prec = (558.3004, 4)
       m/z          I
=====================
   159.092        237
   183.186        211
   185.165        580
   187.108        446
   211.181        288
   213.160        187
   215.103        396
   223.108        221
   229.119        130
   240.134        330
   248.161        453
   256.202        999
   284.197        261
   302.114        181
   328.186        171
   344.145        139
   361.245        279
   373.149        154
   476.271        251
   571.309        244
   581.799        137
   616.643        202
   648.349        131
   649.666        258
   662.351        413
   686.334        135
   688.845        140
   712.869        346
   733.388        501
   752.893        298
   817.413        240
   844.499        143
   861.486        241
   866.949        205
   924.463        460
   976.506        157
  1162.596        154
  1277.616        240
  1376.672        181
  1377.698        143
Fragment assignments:
  248.16 y2 +TK
  361.25 y3 +I
  476.27 y4 +D
  662.35 y5 +W
  733.39 y6 +A
  861.49 y7 +K
  976.51 y8 +D
  1162.60 y9 +W
  581.80 y9 2+
  1277.62 y10 +D
  688.85 y11 2+ +V
  752.89 y12 2+ +K
  817.41 y13 2+ +E
  866.95 y14 2+ +V
  924.46 y15 2+ +D
  616.64 y15 3+
  649.67 y16 3+ +V
  284.20 b2 +[+57.0215]-IL
  256.20 a2
  185.17 int(LV-CO)
  187.11 int(VD-CO)
  213.16 int(LV)
  215.10 int(VD)
  229.12 int(VE)
  302.11 int(DW)
  328.19 int(LVD)
  344.15 int(DVE)
  373.15 int(AWD)
  159.09 immonium W
Sequence: [+57.0215]-ILVDVEKVDWDKAWDITK - toss-up
Neutral mass: 2229.172 Da

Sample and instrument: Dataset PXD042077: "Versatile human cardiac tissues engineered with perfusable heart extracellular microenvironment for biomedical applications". Sample: Sus scrofa domesticus. Sample conditions: material: decellularized heart extracellular matrix hydrogel. Proteolysis was carried out with trypsin. How were the spectra acquired? On Q Exactive HF, using HCD.